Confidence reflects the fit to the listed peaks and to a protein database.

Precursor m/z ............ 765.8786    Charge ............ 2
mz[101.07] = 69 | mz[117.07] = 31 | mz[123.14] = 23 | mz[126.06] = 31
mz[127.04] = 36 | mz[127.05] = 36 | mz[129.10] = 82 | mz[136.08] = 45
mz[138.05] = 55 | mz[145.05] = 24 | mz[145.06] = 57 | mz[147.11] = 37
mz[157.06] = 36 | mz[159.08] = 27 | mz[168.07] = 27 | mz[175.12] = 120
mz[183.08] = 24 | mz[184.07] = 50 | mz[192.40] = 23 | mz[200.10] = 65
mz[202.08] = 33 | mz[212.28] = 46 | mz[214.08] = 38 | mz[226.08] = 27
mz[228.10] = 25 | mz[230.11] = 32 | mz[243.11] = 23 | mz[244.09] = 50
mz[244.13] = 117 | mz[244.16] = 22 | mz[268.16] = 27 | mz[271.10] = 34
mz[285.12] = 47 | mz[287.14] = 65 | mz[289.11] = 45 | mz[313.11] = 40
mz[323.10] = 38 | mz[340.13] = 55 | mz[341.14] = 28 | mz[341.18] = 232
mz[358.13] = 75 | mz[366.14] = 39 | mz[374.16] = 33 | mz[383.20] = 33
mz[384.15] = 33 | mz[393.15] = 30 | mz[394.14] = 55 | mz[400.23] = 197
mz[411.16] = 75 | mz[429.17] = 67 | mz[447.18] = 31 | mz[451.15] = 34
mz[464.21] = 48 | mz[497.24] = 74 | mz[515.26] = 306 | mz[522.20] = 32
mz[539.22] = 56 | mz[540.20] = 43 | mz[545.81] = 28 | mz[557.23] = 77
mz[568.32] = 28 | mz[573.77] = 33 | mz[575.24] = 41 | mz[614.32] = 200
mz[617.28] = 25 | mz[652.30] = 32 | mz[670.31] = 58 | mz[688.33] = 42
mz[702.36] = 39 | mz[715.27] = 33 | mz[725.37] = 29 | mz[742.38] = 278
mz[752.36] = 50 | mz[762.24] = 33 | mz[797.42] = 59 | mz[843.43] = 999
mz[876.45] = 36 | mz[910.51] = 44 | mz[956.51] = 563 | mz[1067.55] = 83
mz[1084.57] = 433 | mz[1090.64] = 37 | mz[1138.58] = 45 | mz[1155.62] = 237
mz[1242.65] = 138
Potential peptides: {"GSGSSAQITQVS[+27.9949]PQR": "fairly high, 90%"}
Mods: formylation on S12
Formula: C61H103N21O25
Precursor mass error: -0.5 ppm
Explained intensity: 68%
Backbone bonds with an ion: 12 of 14
Protein's organism: Mus musculus
Order not fixed by the main ion series: G1-S2, P13-Q14
Peak labels: 101.07 (Imm-Q), 117.07 (a2), 127.05 (b2-18), 145.06 (b2), 159.08 (internal SA), 175.12 (y1), 184.07 (b3-18), 200.10 (internal AQ), 202.08 (b3), 230.11 (internal TQ), 271.10 (b4-18), 287.14 (internal SAQ), 289.11 (b4), 341.14 (internal S[+27.9949]PQ), 358.13 (b5-18), 374.16 (internal SSAQ), 383.20 (y3-17), 400.23 (y3), 429.17 (b6-18), 447.18 (b6), 497.24 (y4-18), 515.26 (y4), 557.23 (b7-18), 575.24 (b7), 614.32 (y5), 670.31 (b8-18), 688.33 (b8), 742.38 (y6), 843.43 (y7), 956.51 (y8), 1067.55 (y9-17), 1084.57 (y9), 1138.58 (y10-17), 1155.62 (y10), 1242.65 (y11)

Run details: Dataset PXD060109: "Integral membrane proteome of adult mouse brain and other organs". This one is from Mus musculus. Cleavage enzyme: trypsin.